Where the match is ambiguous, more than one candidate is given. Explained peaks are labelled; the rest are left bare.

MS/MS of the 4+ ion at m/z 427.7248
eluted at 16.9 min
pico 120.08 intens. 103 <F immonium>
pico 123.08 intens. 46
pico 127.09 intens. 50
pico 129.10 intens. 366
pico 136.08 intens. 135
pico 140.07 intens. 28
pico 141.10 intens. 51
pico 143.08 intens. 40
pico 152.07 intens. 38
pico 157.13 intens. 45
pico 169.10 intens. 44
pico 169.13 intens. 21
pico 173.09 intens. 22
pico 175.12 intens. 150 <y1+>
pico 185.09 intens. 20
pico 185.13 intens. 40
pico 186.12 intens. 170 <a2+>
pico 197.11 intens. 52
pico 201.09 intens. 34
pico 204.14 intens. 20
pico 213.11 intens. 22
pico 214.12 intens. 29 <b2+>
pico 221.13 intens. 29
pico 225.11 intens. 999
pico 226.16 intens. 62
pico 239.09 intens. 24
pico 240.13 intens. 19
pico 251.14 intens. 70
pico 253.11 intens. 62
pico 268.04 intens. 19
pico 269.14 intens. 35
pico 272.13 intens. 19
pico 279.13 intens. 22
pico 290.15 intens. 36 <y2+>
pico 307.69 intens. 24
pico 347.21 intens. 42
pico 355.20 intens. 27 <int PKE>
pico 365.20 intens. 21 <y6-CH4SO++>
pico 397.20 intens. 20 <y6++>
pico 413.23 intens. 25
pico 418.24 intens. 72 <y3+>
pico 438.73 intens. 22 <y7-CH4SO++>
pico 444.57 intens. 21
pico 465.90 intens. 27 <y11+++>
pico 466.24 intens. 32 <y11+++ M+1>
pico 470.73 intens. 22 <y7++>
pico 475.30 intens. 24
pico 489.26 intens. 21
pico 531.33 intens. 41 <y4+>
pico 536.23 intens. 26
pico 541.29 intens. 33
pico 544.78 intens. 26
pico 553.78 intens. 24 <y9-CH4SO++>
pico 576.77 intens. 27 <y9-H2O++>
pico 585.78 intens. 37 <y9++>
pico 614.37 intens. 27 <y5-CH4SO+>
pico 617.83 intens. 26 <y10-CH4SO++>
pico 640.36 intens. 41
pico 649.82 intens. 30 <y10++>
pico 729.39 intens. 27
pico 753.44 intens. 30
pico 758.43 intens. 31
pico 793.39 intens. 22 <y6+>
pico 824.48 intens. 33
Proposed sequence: NVVPKETFDM(+15.99)IKDR 0.99
Modified residues: oxidation on M10
Molecular formula: C74H122N20O24S
Monoisotopic mass: 1706.8662 Da
Intensity explained: 25%
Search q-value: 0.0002
Protein: Uncharacterized protein (NITMOv2_0954, A0A0K2G8V4)
Observed mass: 1706.870 Da
Order not shown by the fragments: N1-V2, E6-T7, D9-M10

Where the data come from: The material is from Nitrospira moscoviensis. The sample: strain: M-1; genome: NZ_CP011801.1; material: cells; medium: NOB mineral salts medium with nitrite; setting: membrane bioreactor, steady state; extract: membrane protein fraction (DDM solubilised). Enzymatic digestion was performed using trypsin. What were the spectra measured on? Q Exactive.